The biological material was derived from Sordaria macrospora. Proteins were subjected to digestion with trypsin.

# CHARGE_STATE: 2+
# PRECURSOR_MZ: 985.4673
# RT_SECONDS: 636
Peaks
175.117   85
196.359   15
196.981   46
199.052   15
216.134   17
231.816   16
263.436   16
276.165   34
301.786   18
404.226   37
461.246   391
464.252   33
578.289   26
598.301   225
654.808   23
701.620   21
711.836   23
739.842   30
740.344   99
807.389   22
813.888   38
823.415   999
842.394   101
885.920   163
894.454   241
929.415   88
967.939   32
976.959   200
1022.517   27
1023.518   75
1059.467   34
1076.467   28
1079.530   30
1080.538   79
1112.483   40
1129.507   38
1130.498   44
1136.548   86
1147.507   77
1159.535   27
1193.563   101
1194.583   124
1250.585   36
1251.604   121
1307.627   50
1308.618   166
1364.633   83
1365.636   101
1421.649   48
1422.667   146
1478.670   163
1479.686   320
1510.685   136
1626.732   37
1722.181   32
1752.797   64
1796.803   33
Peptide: LSSGFGGGGGGGGGAAPQHGQTR
Est. probability: 0.99
Chemical formula: C80H124N30O29
Calculated mass: 1968.9150 Da
Intensity explained: 59%
Bond coverage: 16 of 22
Observed mass: 1968.920 Da
Residues whose order the peaks leave open: L1-F5, G14-A15, P17-Q18
Interpreted peaks: 175.117 is y1, 276.165 is y2, 404.226 is y3, 461.246 is y4, 598.301 is y5, 739.842 is y18²⁺, 823.415 is y7, 894.454 is y8, 976.959 is parent-NH3²⁺, 1022.517 is y10, 1076.467 is b15, 1079.530 is y11, 1129.507 is b16-H2O, 1136.548 is y12, 1147.507 is b16, 1193.563 is y13, 1250.585 is y14, 1307.627 is y15, 1364.633 is y16, 1365.636 is y16 13C, 1421.649 is y17, 1478.670 is y18, 1752.797 is y21-NH3